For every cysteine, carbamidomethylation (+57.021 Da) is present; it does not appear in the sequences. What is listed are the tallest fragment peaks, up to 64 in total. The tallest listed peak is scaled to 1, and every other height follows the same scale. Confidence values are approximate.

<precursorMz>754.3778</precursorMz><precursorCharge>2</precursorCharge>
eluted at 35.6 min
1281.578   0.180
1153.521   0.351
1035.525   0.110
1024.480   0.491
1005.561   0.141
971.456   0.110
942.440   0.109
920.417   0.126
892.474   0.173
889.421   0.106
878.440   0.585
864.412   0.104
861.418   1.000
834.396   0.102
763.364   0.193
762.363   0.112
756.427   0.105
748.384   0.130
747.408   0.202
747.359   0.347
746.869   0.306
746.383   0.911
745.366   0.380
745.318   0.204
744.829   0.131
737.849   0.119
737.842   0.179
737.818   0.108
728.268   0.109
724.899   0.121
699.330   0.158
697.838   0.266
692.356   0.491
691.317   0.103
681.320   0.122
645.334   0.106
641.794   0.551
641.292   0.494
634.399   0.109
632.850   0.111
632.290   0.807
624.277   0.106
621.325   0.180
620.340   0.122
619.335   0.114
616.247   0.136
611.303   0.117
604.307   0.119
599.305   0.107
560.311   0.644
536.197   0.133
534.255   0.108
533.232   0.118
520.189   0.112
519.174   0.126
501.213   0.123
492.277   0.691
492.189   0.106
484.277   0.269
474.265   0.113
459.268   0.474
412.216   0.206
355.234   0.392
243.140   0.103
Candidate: LLQEYDWTGNIR
Estimated confidence: 99%
Close rivals: -
Calculated monoisotopic mass: 1506.7467 Da
Matched intensity: 49%
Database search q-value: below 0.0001
Precursor neutral mass: 1506.741 Da
Annotated peaks: b3 = 355.234; y4 = 459.268; b4 = 484.277; int(LQEY) = 534.255; int(QEYD) = 536.197; y5 = 560.311; y10-18^2+ = 632.290; y10^2+ = 641.292; y10^2+ 13C = 641.794; y11^2+ = 697.838; precursor-18^2+ = 745.366; y6 = 746.383; b6 = 762.363; y7 = 861.418; y8 = 1024.480; y9 = 1153.521; y10 = 1281.578

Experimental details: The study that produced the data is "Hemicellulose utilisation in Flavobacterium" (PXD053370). The sample material stems from Flavobacterium sp. F52. Sample conditions: material: whole cells; medium: minimal A medium with glucose. Digestion: trypsin. Acquisition instrument: Orbitrap Fusion.